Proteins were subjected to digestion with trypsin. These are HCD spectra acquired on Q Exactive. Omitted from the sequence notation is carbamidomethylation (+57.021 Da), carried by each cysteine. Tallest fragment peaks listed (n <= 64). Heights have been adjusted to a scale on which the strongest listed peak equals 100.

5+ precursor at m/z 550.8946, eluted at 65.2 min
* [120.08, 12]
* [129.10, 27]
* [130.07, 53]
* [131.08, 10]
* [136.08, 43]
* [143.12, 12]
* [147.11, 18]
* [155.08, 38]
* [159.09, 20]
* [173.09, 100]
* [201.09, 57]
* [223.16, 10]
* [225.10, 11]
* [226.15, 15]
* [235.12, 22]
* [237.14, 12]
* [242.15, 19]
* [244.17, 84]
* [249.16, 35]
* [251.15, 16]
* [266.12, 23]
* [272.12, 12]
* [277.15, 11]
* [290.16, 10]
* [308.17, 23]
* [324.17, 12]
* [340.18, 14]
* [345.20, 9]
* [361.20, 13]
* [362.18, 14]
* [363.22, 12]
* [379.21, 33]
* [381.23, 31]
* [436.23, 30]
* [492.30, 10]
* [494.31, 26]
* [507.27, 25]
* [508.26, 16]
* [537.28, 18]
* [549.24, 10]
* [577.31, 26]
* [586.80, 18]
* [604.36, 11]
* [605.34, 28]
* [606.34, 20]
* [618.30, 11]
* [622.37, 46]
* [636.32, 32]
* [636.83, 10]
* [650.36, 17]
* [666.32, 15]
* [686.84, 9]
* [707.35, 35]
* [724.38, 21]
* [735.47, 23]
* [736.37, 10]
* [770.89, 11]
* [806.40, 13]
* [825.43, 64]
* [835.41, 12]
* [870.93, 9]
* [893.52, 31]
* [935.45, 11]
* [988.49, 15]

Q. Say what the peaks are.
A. {"129.10": "y1-H2O", "147.11": "y1", "159.09": "immonium W", "173.09": "a2", "201.09": "b2", "226.15": "y2-H2O", "244.17": "y2", "272.12": "b3", "308.17": "internal-AVH", "324.17": "internal-VSH", "363.22": "y3-H2O", "379.21": "internal-QLH", "381.23": "y3", "436.23": "internal-AVHQ", "492.30": "internal-LQLH", "494.31": "y4", "508.26": "b5", "605.34": "y5-NH3", "618.30": "b13^2", "622.37": "y5", "636.32": "b6", "686.84": "b14^2", "707.35": "b7", "736.37": "b15^2", "870.93": "b17-H2O^2", "893.52": "y8"}

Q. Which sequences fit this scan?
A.
- AEAVHQAVEGGVSHVWTVSALQLHPK (confidence 0.99)

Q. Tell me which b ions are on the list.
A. b2, b3, b5, b6, b7, b13, b14 and b15.